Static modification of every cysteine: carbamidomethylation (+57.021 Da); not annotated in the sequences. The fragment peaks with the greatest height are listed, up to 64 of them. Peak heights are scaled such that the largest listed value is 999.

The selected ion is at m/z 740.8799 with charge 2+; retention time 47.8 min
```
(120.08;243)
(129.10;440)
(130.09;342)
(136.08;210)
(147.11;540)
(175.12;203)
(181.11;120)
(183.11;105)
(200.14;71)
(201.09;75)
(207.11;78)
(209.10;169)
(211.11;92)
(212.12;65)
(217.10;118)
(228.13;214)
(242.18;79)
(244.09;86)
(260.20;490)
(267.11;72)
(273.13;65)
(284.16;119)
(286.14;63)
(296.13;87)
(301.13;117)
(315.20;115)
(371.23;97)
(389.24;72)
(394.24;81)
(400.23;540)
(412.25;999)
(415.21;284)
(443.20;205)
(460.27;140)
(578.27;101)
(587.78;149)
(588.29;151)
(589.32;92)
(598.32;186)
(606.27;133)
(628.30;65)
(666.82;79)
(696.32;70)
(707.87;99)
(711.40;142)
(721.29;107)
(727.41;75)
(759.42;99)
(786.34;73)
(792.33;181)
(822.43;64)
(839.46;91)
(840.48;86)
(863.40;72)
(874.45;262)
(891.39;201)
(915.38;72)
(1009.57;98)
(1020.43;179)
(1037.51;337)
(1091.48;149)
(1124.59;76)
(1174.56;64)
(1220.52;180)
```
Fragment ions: 147.11 = y1 +K, 315.20 = y3 +PA, 412.25 = y4 +P, 598.32 = y6 +GE, 711.40 = y7 +L, 839.46 = y8 +Q, 1009.57 = y10 +GL, 1124.59 = y11 +D, 228.13 = b2 +LN, 129.10 = y1-H2O, 130.09 = y1-NH3, 394.24 = y4-H2O, 822.43 = y8-NH3, 211.11 = b2-NH3, 200.14 = a2, 286.14 = int. DGL
Likeliest peptide: LNEDGLQLGEPPAK [0.99]
Mods: none | Error: -7.9 ppm | Explained intensity: 34% | Cleavages seen: 9 of 13 | Protein match: Kinesin-like protein KIF20B (Kif20b, Q80WE4) | Residues: 786-799 | Protein's organism: Mus musculus | Neutral mass: 1479.745 Da | Order taken from the database: L1-N2, G5-L6, G9-E10, P12-A13

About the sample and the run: The sample under study is from Mus musculus. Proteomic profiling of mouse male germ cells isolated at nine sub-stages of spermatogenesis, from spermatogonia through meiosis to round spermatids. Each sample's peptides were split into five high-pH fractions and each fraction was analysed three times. Sample conditions: material: male germ cells; fraction: fraction 1. enzyme=trypsin. Precursors were fragmented using HCD; instrument: Q Exactive HF.